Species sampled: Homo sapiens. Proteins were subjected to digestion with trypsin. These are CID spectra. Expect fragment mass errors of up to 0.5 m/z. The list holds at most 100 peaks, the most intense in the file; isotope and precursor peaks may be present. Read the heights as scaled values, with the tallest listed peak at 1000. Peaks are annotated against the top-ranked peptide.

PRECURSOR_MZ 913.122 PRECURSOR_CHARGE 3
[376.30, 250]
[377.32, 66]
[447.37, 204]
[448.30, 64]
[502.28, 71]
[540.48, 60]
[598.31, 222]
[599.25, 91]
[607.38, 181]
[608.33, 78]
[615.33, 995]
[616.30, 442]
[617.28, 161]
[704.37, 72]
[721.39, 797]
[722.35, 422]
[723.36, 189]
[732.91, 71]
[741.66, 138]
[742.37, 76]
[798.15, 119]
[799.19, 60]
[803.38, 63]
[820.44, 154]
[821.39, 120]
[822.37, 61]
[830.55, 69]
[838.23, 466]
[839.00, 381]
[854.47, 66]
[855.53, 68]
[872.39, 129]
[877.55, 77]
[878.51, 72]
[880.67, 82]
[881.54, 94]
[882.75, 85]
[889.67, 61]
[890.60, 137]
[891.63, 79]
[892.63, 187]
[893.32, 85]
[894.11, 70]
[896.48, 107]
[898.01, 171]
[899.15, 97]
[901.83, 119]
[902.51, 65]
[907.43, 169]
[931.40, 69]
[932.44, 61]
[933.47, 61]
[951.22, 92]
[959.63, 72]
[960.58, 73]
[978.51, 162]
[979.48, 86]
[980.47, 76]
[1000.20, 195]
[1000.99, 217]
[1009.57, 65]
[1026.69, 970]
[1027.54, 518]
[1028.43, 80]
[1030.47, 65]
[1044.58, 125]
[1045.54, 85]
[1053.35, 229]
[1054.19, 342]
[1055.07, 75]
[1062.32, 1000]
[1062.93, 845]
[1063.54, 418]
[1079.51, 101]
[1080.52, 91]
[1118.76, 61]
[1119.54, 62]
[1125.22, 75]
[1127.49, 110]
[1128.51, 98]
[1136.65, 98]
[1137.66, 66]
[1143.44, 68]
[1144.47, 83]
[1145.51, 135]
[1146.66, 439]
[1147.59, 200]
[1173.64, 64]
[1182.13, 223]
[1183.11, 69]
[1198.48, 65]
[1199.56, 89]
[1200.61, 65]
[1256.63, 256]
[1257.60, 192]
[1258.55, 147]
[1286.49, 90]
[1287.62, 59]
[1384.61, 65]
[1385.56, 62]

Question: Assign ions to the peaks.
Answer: y1 (376.30), y2 (447.37), y3 (607.38), y4 (721.39), y5 (820.44), y7 (978.51), y8 (1079.51), y8++ (540.48), y12++ (741.66), y13++ (798.15), y16++ (933.47), y18++ (1062.32), y19++ (1118.76), b4 (502.28), b5 (615.33), b7 (872.39), b9 (1030.47), b10 (1143.44), b11 (1256.63), b16++ (880.67), y4-NH3 (704.37), y7-H2O (960.58), b5-NH3 (598.31), b19-H2O++ (1000.20), a8 (931.40), y1 isotope (377.32), y2 isotope (448.30), b5-NH3 isotope (599.25), y3 isotope (608.33), b5 isotope (616.30), y4 isotope (722.35), y7 isotope (979.48), b11 isotope (1257.60)

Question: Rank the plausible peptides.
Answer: NLC[+57.0215]NIPC[+57.0215]SALLSSDITASVNC[+57.0215]AK[+229.1629]
Posterior probability: 0.99